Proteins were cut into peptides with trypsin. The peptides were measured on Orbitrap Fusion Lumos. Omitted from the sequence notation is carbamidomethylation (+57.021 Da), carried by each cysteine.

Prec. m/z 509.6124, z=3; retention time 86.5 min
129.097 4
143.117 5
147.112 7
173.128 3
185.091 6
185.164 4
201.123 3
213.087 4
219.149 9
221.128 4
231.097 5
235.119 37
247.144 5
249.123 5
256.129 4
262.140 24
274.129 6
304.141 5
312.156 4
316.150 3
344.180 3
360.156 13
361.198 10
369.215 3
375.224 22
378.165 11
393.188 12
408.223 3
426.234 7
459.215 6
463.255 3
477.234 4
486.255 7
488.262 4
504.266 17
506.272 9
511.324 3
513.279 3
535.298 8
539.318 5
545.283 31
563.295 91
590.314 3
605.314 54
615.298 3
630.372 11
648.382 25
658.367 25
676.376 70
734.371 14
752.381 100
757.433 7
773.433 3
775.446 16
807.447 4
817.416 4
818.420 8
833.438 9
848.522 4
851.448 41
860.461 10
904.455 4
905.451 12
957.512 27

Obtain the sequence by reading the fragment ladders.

The 3+ precursor ion, m/z 509.6124, has neutral mass 1525.815 Da.

Beginning at water plus a proton (19.018), read the y ions from the C-terminus:
y1 147.112: +128.094 = K
y2 262.140: +115.028 = D
y3 375.224: +113.084 = L/I
y4 504.266: +129.042 = E
y5 605.314: +101.048 = T
y6 752.381: +147.067 = F
y7 851.448: +99.067 = V
Step from the final y ion to the whole peptide (MH+): 675.37 = residues not identified by this step

b fragments, read from the N-terminus, starting with one proton (1.007):
b2 235.119: +234.112 = a gap that fits A + Y, or F + S, or H + P (order open)
b4 393.188: +158.069 = a gap that fits A + S, or G + T (order open)
b5 506.272: +113.084 = L/I
b6 563.295: +57.023 = G
b7 676.376: +113.081 = L/I
b8 775.446: +99.070 = V

From these steps alone: (234.112 Da)(158.069 Da)LGLVFTELDK. L = Leu or Ile.

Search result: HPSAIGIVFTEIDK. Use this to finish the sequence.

234.112 Da is HP, whose residues add up to 234.112.
158.069 Da is SA, whose residues add up to 158.069.
Peptide mass: 1525.814 Da (calculated).

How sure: 0.99
Annotated peaks:
m/z 147.112: y1+
m/z 185.091: internal PS
m/z 213.087: internal TE-H2O
m/z 219.149: internal VF-CO
m/z 221.128: internal FT-CO
m/z 231.097: internal TE
m/z 235.119: b2+
m/z 247.144: internal VF
m/z 249.123: internal FT
m/z 256.129: internal PSA
m/z 262.140: y2+
m/z 304.141: b3-H2O+
m/z 344.180: internal TEI
m/z 360.156: internal FTE-H2O
m/z 369.215: internal PSAI
m/z 375.224: y3+
m/z 378.165: internal FTE
m/z 393.188: b4+
m/z 426.234: y7++
m/z 477.234: internal VFTE
m/z 486.255: y4-H2O+
m/z 488.262: b5-H2O+
m/z 504.266: y4+
m/z 506.272: b5+
m/z 535.298: a6+
m/z 539.318: internal PSAIGI
m/z 545.283: b6-H2O+
m/z 563.295: b6+
m/z 605.314: y5+
m/z 648.382: a7+
m/z 658.367: b7-H2O+
m/z 676.376: b7+
m/z 734.371: y6-H2O+
m/z 752.381: y6+
m/z 757.433: b8-H2O+
m/z 775.446: b8+
m/z 833.438: y7-H2O+
m/z 851.448: y7+